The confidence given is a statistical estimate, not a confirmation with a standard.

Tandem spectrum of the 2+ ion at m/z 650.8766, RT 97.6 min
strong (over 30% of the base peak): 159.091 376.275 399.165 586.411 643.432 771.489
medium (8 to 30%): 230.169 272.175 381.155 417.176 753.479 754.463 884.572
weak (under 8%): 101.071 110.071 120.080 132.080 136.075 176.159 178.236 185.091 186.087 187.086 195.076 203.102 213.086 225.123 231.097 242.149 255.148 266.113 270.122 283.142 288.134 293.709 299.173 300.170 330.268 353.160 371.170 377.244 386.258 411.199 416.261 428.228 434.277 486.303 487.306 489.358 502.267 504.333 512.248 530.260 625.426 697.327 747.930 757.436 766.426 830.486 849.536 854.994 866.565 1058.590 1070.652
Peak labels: 376.275 y1 +K(+229.16); 489.358 y2 +L; 586.411 y3 +P; 643.432 y4 +G; 771.489 y5 +Q; 884.572 y6 +L; 1070.652 y7 +W; 231.097 b2 +ET; 417.176 b3 +W; 530.260 b4 +L; 625.426 y4-H2O; 754.463 y5-NH3; 434.277 y6-NH3 2+; 213.086 b2-H2O; 399.165 b3-H2O; 512.248 b4-H2O; 697.327 b6-H2O; 203.102 a2; 502.267 a4; 186.087 int QG; 242.149 int LQ; 270.122 int TW-H2O; 272.175 int WL-CO; 288.134 int TW; 299.173 int LQG; 300.170 int WL; 428.228 int WLQ; 101.071 imm Q; 159.091 imm W; 230.169 cleaved tag
Suggested sequence: ETWLQGPLK(+229.16)
Reliability: 99%
Molecular formula: C58[13C]4H98N13[15N]O16; Matched intensity: 81%; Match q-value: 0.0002; Protein's organism: Felis catus; Observed mass: 1299.739 Da; Stretches of unproven order: E1-T2

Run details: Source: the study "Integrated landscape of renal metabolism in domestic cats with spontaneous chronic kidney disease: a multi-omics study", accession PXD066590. The sample is from Felis catus. Digestion of the proteins employed trypsin. Analysis was carried out on Orbitrap Fusion Lumos.